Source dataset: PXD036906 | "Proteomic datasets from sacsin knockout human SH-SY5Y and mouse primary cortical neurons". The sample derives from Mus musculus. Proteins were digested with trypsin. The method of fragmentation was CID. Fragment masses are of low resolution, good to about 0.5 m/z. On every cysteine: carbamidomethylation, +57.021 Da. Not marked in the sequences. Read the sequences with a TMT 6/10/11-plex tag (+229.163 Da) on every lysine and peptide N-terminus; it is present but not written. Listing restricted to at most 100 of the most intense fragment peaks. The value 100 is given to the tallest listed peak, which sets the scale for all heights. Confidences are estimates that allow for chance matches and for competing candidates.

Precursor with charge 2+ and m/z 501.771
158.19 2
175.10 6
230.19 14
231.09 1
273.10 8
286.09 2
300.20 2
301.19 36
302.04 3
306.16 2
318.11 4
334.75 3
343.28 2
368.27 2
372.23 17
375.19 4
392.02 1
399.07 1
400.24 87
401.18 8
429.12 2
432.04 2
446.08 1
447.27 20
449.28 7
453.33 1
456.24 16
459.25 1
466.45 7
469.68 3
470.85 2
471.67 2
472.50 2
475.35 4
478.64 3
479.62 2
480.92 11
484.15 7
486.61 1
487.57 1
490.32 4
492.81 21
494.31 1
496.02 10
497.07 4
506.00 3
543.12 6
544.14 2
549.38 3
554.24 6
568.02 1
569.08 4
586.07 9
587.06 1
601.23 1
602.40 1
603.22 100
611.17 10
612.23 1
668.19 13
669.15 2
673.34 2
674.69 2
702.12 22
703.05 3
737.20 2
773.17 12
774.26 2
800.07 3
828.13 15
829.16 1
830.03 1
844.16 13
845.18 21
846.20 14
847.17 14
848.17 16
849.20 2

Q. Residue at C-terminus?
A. Arginine, R.

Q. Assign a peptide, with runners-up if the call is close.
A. AVPGGGCR, 0.99

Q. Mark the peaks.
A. 175.10: y1, 273.10: a1, 301.19: b1, 318.11: y2-17, 372.23: a2, 400.24: b2, 401.18: b2 M+1, 449.28: y4, 492.81: parent-18(2+), 506.00: y5, 554.24: b4, 586.07: y6-17, 587.06: y6-17 M+1, 603.22: y6, 611.17: b5, 612.23: b5 M+1, 668.19: b6, 669.15: b6 M+1, 702.12: y7, 703.05: y7 M+1, 828.13: b7, 829.16: b7 M+1

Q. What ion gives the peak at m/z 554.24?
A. Assignment for m/z 554.24: b4, i.e. the first 4 residues (AVPG), charge 1+.

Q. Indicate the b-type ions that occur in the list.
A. b1, b2, b4, b5, b6 and b7.

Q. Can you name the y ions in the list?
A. y1, y4, y5, y6 and y7.

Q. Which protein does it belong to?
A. E3 ubiquitin-protein ligase RNF31 (Rnf31, Q924T7), residues 957 to 964 (other genes whose proteins hold it: 1).